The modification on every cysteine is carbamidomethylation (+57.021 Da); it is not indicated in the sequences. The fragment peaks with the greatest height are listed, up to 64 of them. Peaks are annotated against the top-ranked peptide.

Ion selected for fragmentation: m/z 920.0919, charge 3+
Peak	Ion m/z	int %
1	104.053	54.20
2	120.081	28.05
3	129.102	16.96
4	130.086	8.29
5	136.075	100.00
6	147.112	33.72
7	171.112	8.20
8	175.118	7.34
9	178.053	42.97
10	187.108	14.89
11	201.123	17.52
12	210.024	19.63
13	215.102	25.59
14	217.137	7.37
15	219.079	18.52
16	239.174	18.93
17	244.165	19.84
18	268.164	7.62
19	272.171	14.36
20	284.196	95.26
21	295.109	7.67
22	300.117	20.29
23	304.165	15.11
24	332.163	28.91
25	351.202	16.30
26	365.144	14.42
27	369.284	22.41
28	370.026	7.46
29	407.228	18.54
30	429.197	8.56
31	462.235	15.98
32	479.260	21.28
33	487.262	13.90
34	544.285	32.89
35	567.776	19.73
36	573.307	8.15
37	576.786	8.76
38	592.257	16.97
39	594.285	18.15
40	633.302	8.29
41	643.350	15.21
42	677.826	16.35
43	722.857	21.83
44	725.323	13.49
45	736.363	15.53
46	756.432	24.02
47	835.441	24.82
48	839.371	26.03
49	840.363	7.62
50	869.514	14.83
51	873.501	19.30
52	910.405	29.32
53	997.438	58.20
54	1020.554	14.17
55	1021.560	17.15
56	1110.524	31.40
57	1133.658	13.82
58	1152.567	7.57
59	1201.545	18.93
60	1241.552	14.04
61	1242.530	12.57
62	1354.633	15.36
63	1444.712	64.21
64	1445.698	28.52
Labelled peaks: 147.112 y1+ +K | 351.202 y3+ +GF | 479.260 y4+ +Q | 594.285 y5+ +D | 725.323 y6+ +M | 839.371 y7+ +N | 910.405 y8+ +A | 997.438 y9+ +S | 1110.524 y10+ +L | 1241.552 y11+ +M | 219.079 b2+ +M(+15.99)A | 332.163 b3+ +I | 573.307 b5+ +LQ | 736.363 b6+ +Y | 835.441 b7+ +V | 1152.567 b10+ +TES | 1354.633 b12+ +MA | 129.102 y1-H2O+ | 130.086 y1-NH3+ | 462.235 y4-NH3+ | 268.164 b3-CH4SO+ | 304.165 a3+ | 201.123 int VT | 295.109 int YM | 104.053 imm. M | 120.081 imm. F | 136.075 imm. Y
Sequence: M(+15.99)AILQYVTESMAYMLSANMDQGFK
Estimated probability: 99%
Next best: none
Mods: oxidation on M1
Theoretical neutral mass: 2757.2522 Da
Mass error: +0.6 ppm
Bonds covered: 17 of 23
Protein: Very long-chain specific acyl-CoA dehydrogenase, mitochondrial (Acadvl, P50544)
Residues: 387-410
Taxon: Mus musculus

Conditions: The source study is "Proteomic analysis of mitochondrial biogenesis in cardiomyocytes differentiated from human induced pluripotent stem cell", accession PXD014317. Organisms in this study: Homo sapiens and Mus musculus. Sample conditions: material: heart; time: adult (90 days); extract: mitochondria-enriched protein extract. Enzymatic digestion was performed using trypsin. The spectra were recorded on Q Exactive.